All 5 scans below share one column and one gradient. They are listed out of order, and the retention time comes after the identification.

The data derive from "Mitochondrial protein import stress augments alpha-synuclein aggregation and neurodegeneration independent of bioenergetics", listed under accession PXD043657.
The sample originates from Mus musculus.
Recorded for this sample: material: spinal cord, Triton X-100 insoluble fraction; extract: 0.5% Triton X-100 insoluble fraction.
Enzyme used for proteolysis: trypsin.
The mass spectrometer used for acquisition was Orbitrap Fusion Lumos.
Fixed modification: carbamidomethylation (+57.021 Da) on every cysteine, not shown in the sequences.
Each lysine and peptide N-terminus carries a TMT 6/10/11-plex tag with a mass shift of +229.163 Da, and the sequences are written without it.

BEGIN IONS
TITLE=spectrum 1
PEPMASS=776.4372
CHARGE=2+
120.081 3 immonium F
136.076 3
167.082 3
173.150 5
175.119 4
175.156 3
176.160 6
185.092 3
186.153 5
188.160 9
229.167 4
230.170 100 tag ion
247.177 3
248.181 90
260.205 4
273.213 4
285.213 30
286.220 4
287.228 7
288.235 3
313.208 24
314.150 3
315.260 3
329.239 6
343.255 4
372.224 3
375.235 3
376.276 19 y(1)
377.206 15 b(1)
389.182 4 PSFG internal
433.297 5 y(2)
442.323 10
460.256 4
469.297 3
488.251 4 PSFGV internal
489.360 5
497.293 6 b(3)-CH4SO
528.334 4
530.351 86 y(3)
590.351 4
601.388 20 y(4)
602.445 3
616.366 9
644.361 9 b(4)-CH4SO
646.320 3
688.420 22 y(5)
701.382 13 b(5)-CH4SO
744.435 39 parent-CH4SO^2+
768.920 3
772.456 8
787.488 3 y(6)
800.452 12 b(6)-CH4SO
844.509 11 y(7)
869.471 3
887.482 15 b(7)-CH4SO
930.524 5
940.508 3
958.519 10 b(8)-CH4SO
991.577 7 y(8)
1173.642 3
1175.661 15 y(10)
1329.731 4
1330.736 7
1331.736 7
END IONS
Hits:
  M[+15.9949]PSFGVSAPGK, firm, 99%
tR = 69.1 min

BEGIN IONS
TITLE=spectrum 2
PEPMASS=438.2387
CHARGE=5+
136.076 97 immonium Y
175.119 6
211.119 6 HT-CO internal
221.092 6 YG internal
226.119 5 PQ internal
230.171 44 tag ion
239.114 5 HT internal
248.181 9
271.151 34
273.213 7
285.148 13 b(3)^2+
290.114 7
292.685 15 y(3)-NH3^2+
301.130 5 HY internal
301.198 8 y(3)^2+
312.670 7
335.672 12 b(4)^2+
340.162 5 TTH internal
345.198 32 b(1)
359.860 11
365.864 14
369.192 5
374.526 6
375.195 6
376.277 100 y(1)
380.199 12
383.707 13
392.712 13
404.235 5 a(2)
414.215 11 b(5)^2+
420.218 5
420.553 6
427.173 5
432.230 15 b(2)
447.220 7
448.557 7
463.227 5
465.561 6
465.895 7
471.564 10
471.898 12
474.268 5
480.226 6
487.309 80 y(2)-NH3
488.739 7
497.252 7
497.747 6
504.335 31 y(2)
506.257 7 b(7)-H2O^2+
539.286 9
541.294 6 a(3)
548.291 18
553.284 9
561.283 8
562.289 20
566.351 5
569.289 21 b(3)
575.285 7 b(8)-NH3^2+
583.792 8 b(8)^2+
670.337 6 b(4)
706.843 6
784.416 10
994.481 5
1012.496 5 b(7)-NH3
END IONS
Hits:
  DSHTR[+0.9840]TTHYGSLPQK, good, 90%
tR = 45.9 min

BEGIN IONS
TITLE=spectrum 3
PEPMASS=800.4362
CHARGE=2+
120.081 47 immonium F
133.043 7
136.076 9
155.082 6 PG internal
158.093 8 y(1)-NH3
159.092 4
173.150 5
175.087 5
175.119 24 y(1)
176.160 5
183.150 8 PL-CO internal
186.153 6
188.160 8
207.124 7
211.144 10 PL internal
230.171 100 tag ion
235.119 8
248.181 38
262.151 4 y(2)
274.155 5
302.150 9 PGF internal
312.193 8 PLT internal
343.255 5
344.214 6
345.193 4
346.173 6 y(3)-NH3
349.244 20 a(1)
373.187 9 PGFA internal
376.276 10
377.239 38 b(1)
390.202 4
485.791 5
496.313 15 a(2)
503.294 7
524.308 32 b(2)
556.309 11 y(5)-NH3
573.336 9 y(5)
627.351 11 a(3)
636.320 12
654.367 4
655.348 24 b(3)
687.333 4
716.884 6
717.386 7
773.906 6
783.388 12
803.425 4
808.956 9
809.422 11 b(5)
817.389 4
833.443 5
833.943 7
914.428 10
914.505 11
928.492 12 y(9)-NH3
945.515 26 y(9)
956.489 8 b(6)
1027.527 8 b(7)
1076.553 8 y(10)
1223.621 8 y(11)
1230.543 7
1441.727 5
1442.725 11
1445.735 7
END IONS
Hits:
  FFMPGFAPLTSR, firm, 99%
tR = 117.4 min

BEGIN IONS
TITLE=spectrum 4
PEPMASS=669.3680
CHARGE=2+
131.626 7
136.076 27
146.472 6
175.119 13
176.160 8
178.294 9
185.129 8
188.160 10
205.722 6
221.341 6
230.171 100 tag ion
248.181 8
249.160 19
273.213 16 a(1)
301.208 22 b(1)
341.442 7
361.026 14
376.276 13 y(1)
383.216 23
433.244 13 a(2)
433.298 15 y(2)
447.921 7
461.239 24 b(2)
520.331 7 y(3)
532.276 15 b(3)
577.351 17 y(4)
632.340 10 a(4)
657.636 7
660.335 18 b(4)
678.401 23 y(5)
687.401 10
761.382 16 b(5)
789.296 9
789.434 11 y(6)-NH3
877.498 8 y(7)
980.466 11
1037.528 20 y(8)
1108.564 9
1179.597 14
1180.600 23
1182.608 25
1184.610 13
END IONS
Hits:
  ACAQTGSGK, firm, 99%
tR = 22.1 min

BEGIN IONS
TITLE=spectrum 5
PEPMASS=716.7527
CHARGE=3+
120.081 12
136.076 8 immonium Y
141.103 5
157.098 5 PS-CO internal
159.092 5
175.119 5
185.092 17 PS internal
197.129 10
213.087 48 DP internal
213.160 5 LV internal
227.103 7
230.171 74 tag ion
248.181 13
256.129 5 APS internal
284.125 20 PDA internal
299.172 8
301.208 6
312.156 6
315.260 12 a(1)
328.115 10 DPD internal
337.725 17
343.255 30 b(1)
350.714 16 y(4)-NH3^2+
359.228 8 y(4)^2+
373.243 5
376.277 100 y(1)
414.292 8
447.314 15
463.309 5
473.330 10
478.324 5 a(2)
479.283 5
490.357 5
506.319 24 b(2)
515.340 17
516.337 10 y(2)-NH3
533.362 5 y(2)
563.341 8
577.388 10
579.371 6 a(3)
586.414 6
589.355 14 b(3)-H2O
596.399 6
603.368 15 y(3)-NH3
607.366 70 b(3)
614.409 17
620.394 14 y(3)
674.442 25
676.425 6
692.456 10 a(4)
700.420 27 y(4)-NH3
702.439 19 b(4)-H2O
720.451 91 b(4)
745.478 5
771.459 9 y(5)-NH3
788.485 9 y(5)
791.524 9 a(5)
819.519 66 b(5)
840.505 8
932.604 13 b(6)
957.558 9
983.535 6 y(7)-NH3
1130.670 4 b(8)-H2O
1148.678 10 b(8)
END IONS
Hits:
  LYTLVLTDPDAPSR[+0.9840]K, good, 90%
tR = 111.3 min